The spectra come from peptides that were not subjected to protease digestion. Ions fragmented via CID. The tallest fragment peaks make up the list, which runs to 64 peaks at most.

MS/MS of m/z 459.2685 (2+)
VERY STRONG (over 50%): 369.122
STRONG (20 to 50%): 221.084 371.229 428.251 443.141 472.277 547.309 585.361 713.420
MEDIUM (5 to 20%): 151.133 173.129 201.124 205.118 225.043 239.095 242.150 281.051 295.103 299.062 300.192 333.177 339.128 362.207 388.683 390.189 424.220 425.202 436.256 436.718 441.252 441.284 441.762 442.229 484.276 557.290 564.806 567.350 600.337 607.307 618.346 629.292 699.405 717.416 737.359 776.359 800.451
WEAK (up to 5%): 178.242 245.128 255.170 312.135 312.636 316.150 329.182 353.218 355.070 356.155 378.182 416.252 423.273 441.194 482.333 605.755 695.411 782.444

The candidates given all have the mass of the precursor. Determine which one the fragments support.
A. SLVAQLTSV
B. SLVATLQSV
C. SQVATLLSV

The answer is B. Totals of matched b and y ions: 9 for A, 12 for B and 4 for C.

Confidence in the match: 99%
Assignments: {"y2": 205.118, "y3": 333.177, "y5": 547.309, "y6": 618.346, "y7": 717.416, "b2": 201.124, "b3": 300.192, "b4": 371.229, "b5": 472.277, "b6": 585.361, "b7": 713.420, "b8": 800.451, "y3-NH3": 316.150, "y4-H2O": 428.251, "y6-H2O": 600.337, "y7-H2O": 699.405, "b4-H2O": 353.218, "b6-H2O": 567.350, "b7-H2O": 695.411, "b8-H2O": 782.444, "a2": 173.129, "LQ internal": 242.150, "LQS internal": 329.182}